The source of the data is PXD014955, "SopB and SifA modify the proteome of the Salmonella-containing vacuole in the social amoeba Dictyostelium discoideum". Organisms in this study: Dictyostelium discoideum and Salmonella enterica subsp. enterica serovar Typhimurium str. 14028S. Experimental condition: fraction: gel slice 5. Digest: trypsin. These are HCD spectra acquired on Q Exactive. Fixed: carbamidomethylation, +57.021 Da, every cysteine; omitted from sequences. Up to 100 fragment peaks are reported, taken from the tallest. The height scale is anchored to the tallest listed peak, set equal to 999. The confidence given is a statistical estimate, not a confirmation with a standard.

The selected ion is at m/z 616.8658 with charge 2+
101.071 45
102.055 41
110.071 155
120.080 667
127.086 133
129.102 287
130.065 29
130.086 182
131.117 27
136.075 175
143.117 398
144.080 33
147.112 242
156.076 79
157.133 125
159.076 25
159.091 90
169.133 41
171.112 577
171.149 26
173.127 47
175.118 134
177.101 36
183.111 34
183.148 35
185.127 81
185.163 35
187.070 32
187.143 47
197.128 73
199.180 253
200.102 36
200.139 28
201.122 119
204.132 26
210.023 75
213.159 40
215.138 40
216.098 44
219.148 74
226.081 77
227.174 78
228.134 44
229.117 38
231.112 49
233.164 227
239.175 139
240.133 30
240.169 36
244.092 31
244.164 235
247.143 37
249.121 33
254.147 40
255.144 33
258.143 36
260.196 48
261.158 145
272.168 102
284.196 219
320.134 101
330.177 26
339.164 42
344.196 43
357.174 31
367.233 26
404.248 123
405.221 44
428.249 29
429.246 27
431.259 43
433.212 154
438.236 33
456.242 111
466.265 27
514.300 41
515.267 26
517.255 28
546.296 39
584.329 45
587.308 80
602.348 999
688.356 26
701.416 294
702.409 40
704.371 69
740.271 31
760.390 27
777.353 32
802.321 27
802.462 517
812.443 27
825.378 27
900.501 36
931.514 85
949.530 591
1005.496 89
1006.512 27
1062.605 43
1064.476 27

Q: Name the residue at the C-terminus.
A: That is lysine (K).

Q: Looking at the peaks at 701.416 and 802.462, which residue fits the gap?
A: Measured gap 101.046 versus residue mass 101.048: a match to threonine (T).

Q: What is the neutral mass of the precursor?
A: Using (m/z − 1.00728) × 2, the mass is 1231.717 Da.

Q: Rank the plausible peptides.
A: VAIFTVPTTGVK 99%

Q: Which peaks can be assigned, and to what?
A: 147.11: y_1, 404.25: y_4, 602.35: y_6, 701.42: y_7, 802.46: y_8, 949.53: y_9, 1062.61: y_10, 171.11: b_2, 284.20: b_3, 431.26: b_4, 129.10: y_1-H2O, 130.09: y_1-NH3, 931.51: y_9-H2O, 466.27: y_9-H2O++, 514.30: b_5-H2O, 143.12: a_2, 157.13: int AI-CO, 159.08: int TG, 169.13: int VP-CO, 173.13: int TV-CO, 183.11: int TV-H2O, 185.13: int AI, 197.13: int VP, 201.12: int TV, 231.11: int FT-H2O, 233.16: int IF-CO, 240.13: int TGV-H2O, 249.12: int FT, 258.14: int TGV, 261.16: int IF, 357.17: int PTTG, 456.24: int PTTGV, 120.08: Imm-F

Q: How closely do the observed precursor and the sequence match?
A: Computed m/z 616.8661, giving -0.5 ppm error.